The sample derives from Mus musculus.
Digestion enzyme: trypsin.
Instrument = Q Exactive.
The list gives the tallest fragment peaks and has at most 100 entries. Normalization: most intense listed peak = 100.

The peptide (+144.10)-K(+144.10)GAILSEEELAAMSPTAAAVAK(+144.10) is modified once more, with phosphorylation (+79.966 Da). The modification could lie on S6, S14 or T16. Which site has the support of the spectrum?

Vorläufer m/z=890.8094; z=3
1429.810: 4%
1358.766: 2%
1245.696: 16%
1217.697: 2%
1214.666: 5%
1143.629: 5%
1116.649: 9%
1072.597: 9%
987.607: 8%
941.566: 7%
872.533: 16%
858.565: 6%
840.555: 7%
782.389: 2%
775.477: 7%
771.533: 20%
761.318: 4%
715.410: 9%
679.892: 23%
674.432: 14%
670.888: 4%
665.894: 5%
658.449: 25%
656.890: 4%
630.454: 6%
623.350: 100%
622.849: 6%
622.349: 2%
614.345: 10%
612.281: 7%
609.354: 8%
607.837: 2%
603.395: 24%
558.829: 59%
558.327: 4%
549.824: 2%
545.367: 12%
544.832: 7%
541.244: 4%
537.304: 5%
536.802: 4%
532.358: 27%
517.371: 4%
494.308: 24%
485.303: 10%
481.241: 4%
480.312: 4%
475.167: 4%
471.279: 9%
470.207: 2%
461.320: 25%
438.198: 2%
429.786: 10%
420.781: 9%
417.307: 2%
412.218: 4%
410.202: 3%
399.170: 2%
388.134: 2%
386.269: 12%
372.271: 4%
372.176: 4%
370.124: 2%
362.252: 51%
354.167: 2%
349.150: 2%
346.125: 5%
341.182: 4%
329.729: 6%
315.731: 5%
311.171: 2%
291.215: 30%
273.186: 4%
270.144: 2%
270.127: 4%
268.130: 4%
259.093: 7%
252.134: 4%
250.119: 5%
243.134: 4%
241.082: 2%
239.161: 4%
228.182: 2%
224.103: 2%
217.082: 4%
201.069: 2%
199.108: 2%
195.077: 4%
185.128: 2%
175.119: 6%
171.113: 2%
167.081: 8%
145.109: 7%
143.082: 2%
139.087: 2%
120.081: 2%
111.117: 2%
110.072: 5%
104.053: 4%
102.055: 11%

The modification sits at S14, so the peptide is (+144.10)-K(+144.10)GAILSEEELAAMS(+79.97)PTAAAVAK(+144.10). With the modification on S14 there is a fit to y(7) at 775.477 and y(8) at 872.533; with it on T16 there is not. S14 fits b(7) 2+ at 494.308, b(8) 2+ at 558.829 and b(9) 2+ at 623.350; the alternative, S6, fails to.

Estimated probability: 99%
Fragment ions:
| m/z | ion |
|---|---|
| 102.06 | imm. E |
| 104.05 | imm. M |
| 143.08 | AA internal |
| 145.11 | tag ion |
| 171.11 | AV internal |
| 185.13 | AI internal |
| 199.11 | PT internal |
| 217.08 | SE internal |
| 241.08 | EE-H2O internal |
| 243.13 | EL internal |
| 252.13 | PTA-H2O internal |
| 259.09 | EE internal |
| 270.14 | PTA internal |
| 273.19 | b(3) 2+ |
| 291.22 | y(1) |
| 329.73 | b(4) 2+ |
| 341.18 | PTAA internal |
| 346.13 | SEE internal |
| 354.17 | EEL-H2O internal |
| 362.25 | y(2) |
| 370.12 | EEE-H2O internal |
| 372.18 | EEL internal |
| 386.27 | b(5) 2+ |
| 388.13 | EEE internal |
| 412.22 | PTAAA internal |
| 417.31 | b(1) |
| 420.78 | b(6)-H2O 2+ |
| 429.79 | b(6) 2+ |
| 461.32 | y(3) |
| 471.28 | y(9)-H3PO4 2+ |
| 475.17 | SEEE internal |
| 485.30 | b(7)-H2O 2+ |
| 494.31 | b(7) 2+ |
| 517.37 | a(3) |
| 532.36 | y(4) |
| 536.80 | y(10)-H3PO4 2+ |
| 537.30 | y(10)-H3PO4 2+ isotope |
| 545.37 | b(3) |
| 549.82 | b(8)-H2O 2+ |
| 558.83 | b(8) 2+ |
| 603.40 | y(5) |
| 607.84 | y(12)-H3PO4 2+ |
| 614.35 | b(9)-H2O 2+ |
| 623.35 | b(9) 2+ |
| 630.45 | a(4) |
| 658.45 | b(4) |
| 670.89 | b(10)-H2O 2+ |
| 674.43 | y(6) |
| 679.89 | b(10) 2+ |
| 715.41 | b(11) 2+ |
| 771.53 | b(5) |
| 775.48 | y(7) |
| 840.56 | b(6)-H2O |
| 858.57 | b(6) |
| 872.53 | y(8) |
| 987.61 | b(7) |
| 1072.60 | y(10)-H3PO4 |
| 1116.65 | b(8) |
| 1143.63 | y(11)-H3PO4 |
| 1214.67 | y(12)-H3PO4 |
| 1217.70 | a(9) |
| 1245.70 | b(9) |
| 1358.77 | b(10) |
| 1429.81 | b(11) |